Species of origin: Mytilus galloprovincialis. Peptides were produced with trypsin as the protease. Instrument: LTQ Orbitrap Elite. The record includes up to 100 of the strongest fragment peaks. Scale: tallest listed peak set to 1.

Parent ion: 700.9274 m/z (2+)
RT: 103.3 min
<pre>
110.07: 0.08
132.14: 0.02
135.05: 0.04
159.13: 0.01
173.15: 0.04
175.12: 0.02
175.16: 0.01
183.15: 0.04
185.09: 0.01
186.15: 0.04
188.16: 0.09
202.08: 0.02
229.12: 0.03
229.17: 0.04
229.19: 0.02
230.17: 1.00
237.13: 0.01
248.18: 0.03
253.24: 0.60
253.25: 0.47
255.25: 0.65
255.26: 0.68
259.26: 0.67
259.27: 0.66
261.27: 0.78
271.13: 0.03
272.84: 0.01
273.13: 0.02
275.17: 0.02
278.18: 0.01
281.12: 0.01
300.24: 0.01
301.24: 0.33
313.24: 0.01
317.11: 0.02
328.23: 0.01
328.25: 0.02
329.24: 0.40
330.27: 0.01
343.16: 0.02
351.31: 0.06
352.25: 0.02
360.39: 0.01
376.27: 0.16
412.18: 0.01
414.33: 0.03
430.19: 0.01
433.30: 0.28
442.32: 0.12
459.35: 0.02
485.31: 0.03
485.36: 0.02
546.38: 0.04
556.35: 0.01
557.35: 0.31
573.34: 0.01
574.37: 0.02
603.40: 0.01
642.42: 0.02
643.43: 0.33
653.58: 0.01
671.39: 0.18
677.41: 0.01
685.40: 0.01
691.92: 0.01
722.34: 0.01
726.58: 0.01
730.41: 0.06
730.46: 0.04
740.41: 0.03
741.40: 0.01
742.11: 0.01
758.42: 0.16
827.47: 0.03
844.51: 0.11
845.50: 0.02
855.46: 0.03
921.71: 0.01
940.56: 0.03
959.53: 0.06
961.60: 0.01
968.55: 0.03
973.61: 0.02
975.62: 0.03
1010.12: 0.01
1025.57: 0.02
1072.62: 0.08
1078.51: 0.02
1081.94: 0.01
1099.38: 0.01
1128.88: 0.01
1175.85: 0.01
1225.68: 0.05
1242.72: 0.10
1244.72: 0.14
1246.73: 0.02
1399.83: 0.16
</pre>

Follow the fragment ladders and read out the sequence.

The precursor, m/z 700.9274 with charge state 2+, has neutral mass 1399.840 Da.

y series | from C-terminus | start H2O + H+ (19.018):
y1 376.27: +357.25 = K(+229.16)
y2 433.30: +57.03 = G
y3 546.38: +113.08 = L/I
y4 643.43: +97.05 = P
y5 730.46: +87.03 = S
y6 844.51: +114.05 = N
y7 959.53: +115.02 = D
y8 1072.62: +113.09 = L/I
From the last y ion to the whole peptide (MH+): 328.23 = V with the terminal +229.16

For the b series, read from the N-terminus and start from a proton (1.007):
b1 329.24: +328.23 = V with the terminal +229.16
b2 442.32: +113.08 = L/I
b3 557.35: +115.03 = D
b4 671.39: +114.04 = N
b5 758.42: +87.03 = S
b7 968.55: +210.13 = a gap that fits L/I + P (order open)
b8 1025.57: +57.02 = G
Remainder from the last b ion to MH+ minus water: 357.27 = K(+229.16)

Peptide: (tmt)-VIDNSPIGK(tmt) | calculated mass: 1399.844 Da. The masses do not tell L from I, so that choice is not read from the ladders.

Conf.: 0.99
Annotation:
  230.17 cleaved tag
  301.24 a1
  317.11 int. DNS
  329.24 b1
  343.16 int. IDN
  376.27 y1
  414.33 a2
  430.19 int. IDNS
  433.30 y2
  442.32 b2
  546.38 y3
  557.35 b3
  643.43 y4
  671.39 b4
  691.92 precursor-H2O 2+
  730.46 y5
  740.41 b5-H2O
  741.40 b5-NH3
  758.42 b5
  827.47 y6-NH3
  844.51 y6
  940.56 a7
  959.53 y7
  968.55 b7
  1025.57 b8
  1072.62 y8